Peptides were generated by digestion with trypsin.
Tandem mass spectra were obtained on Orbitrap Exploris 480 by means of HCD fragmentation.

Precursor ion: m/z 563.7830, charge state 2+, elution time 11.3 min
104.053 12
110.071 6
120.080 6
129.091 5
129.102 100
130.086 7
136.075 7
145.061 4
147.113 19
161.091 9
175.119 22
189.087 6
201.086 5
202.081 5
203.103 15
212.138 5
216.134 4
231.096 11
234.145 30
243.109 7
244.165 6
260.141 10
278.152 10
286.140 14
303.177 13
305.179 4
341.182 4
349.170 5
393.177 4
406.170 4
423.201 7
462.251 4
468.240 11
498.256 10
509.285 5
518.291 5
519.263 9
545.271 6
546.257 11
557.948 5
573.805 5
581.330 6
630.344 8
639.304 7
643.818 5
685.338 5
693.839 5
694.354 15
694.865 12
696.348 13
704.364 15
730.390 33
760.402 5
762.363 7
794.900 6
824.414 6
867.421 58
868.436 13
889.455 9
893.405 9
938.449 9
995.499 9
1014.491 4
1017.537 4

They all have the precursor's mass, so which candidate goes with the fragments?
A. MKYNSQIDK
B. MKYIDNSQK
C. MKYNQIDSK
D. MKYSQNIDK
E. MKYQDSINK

Choice C, MKYNQIDSK. Count the b and y ions that match: 7 for A, 7 for B, 11 for C, 7 for D and 7 for E.

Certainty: 99%
Annotated peaks:
147.11	y1
234.15	y2
349.17	y3
462.25	y4
704.36	y6
867.42	y7
995.50	y8
498.26	y8²⁺
260.14	b2
423.20	b3
893.41	b7
129.10	y1-H2O
130.09	y1-NH3
216.13	y2-H2O
406.17	b3-NH3
104.05	immonium M
136.08	immonium Y